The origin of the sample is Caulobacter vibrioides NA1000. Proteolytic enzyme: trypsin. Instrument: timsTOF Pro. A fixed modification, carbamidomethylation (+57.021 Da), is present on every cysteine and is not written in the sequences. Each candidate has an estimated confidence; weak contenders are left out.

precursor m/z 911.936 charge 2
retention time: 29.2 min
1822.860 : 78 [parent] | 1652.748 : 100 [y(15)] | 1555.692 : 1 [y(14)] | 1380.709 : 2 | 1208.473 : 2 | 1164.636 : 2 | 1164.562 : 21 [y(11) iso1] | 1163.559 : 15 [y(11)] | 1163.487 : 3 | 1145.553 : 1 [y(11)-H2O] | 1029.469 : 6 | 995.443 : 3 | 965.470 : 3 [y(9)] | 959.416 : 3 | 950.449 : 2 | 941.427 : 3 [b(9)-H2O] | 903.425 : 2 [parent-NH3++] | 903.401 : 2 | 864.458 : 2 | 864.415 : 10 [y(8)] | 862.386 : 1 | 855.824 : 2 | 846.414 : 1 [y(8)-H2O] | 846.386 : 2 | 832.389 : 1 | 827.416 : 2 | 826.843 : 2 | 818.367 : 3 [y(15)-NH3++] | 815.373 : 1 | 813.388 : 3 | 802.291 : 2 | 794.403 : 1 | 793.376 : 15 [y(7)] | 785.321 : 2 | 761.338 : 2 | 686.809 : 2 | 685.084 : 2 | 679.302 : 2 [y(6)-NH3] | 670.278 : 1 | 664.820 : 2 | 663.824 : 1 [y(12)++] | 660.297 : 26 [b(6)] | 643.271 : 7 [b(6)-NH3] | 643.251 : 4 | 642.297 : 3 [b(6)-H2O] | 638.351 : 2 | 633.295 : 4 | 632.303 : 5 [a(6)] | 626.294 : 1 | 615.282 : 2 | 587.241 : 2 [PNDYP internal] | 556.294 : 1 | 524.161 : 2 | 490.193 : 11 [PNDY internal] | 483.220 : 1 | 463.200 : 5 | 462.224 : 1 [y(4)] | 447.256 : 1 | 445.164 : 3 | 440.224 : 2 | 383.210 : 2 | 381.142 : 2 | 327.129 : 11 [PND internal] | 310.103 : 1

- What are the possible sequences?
  * GLPNDYPTTAPAYSEAR (99%)

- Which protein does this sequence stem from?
  ROS/MUCR transcriptional regulator MucR1 (mucR1, A0A0H3C569), residues 102 to 118.

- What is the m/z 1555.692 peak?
  The signal at m/z 1555.692 is annotated y(14): the last 14 residues (NDYPTTAPAYSEAR), charge 1+.